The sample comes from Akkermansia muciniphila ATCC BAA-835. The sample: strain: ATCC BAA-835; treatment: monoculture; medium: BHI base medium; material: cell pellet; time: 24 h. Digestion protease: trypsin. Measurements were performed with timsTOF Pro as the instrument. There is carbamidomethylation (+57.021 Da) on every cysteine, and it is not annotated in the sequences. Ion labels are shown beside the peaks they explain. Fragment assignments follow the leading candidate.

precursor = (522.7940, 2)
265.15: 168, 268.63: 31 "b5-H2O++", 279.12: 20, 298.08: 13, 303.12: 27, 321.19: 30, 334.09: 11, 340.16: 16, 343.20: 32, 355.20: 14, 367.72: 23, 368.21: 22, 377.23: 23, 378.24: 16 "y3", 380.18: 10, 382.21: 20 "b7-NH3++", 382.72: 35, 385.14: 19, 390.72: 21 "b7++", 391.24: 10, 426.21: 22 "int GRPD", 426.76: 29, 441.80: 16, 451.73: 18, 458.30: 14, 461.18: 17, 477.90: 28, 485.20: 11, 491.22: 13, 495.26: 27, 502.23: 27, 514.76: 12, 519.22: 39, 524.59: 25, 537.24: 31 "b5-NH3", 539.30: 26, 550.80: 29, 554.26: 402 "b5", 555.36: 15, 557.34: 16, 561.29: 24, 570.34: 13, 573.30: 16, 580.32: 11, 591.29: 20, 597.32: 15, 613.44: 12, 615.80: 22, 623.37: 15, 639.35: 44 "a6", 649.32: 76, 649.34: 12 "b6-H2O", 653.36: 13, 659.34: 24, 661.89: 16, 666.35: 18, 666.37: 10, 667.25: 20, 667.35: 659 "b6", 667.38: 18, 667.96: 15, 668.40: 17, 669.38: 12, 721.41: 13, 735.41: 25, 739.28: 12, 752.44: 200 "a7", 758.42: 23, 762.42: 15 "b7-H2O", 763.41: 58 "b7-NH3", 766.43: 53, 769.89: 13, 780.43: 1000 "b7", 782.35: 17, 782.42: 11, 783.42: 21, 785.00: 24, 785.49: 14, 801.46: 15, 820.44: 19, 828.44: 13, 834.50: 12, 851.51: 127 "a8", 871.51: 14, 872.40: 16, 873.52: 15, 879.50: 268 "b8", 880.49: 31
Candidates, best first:
1) QGRPDILVF | 0.90
Molecular formula: C48H77N13O13
Theoretical neutral mass: 1043.5764 Da
Error: -2.8 ppm
Share of listed intensity explained: 65%
Protein: methylmalonyl-CoA mutase (Amuc_1983, B2UNS8)
Location: 661-669
Precursor neutral mass: 1043.573 Da